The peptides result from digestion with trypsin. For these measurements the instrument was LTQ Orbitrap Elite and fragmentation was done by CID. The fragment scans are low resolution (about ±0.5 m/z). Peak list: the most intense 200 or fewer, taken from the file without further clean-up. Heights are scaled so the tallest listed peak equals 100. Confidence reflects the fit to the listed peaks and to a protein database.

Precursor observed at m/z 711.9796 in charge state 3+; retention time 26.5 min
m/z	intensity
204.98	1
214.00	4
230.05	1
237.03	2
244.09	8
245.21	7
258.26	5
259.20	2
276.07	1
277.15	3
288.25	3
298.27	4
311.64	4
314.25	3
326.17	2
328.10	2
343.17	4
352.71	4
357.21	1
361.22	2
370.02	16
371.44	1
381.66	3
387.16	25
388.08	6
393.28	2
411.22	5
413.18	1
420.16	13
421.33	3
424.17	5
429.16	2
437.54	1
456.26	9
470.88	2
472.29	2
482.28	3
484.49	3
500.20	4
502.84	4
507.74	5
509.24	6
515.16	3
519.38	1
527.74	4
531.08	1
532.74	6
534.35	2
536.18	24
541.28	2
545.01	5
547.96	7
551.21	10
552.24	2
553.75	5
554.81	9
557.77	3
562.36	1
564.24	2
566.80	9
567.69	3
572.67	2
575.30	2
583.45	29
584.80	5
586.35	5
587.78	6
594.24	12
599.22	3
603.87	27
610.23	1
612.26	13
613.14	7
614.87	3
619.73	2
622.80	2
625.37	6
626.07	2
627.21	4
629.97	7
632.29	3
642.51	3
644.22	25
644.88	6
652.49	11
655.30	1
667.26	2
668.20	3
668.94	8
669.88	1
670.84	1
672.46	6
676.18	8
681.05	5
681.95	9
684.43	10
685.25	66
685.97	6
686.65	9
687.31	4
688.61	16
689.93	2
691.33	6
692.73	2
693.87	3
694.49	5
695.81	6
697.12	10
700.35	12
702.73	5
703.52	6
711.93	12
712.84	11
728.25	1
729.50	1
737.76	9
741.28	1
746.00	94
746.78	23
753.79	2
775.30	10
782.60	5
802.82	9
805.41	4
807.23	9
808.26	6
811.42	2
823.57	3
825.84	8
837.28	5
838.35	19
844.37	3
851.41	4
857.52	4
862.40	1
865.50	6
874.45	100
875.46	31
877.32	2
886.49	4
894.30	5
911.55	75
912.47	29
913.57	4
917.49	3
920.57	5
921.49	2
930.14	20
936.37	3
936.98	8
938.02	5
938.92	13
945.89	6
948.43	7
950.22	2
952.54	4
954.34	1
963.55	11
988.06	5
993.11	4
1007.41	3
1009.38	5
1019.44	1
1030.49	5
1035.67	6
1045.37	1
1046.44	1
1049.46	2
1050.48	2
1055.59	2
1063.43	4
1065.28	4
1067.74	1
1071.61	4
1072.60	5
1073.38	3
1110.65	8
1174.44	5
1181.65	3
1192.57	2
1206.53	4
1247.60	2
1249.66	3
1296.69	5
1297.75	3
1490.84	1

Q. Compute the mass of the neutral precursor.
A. The m/z less the proton mass (1.00728), all multiplied by 3, is 2132.917 Da.

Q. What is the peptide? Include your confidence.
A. C[Carbamidomethyl]PEPC[Carbamidomethyl]PPPKC[Carbamidomethyl]PEPC[Carbamidomethyl]PSPK (95%)

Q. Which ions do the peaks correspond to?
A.
- 244.09: y2
- 387.16: b3
- 388.08: b3 isotope
- 456.26: y8++ or a4
- 536.18: y9++
- 551.21: y14+++
- 583.45: y15+++
- 612.26: b10++
- 644.22: b5
- 685.25: y6
- 746.00: y13++
- 838.35: b7
- 874.45: y15++
- 911.55: y8
- 912.47: y8 isotope
- 930.14: y16-H2O++
- 938.92: y16++
- 1063.43: b9
- 1296.69: y11
- 1297.75: y11 isotope